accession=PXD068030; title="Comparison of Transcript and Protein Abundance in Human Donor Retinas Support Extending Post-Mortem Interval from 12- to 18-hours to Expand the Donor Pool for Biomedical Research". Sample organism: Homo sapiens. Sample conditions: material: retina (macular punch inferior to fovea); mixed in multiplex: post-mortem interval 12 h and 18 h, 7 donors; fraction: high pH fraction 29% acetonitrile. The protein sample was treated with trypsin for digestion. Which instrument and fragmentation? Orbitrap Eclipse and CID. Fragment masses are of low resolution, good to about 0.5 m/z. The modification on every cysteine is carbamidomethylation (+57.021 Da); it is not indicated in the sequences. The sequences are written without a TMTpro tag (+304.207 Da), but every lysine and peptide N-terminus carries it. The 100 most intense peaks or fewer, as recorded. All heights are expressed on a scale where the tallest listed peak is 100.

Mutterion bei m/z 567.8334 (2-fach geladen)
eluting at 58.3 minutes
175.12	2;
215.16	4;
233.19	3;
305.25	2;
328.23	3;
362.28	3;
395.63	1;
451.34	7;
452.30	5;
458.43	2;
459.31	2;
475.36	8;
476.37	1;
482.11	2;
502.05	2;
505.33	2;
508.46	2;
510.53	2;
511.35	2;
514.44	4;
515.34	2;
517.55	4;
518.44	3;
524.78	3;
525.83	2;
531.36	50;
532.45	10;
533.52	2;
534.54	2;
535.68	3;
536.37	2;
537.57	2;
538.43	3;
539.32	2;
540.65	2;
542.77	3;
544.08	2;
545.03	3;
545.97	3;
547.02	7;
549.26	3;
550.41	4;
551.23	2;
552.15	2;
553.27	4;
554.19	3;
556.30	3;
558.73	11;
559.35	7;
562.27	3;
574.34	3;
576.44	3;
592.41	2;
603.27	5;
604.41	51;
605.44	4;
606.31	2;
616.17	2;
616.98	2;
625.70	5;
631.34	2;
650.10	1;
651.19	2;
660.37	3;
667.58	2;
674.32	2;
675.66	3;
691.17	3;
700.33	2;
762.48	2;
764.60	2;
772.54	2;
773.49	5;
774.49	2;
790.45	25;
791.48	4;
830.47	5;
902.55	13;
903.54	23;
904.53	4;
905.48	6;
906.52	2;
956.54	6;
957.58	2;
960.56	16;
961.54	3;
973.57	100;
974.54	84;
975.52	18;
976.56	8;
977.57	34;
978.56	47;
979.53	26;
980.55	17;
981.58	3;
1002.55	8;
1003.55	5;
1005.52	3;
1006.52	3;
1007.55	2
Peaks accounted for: 175.12 y1; 531.36 y4; 660.37 y5; 773.49 y6; 362.28 b1; 475.36 b2; 604.41 b3; 790.45 b4; 903.54 b5; 960.56 b6; 215.16 y2-17; 328.23 y3-17; 576.44 a3; 762.48 a4; 558.73 precursor-18^2; 476.37 b2 isotope; 532.45 y4 isotope; 605.44 b3 isotope; 774.49 y6 isotope; 791.48 b4 isotope; 904.53 b5 isotope; 961.54 b6 isotope
Call: GLEWLGR, 0.50; else GLEWIGR, 0.50
Observed mass: 1133.652 Da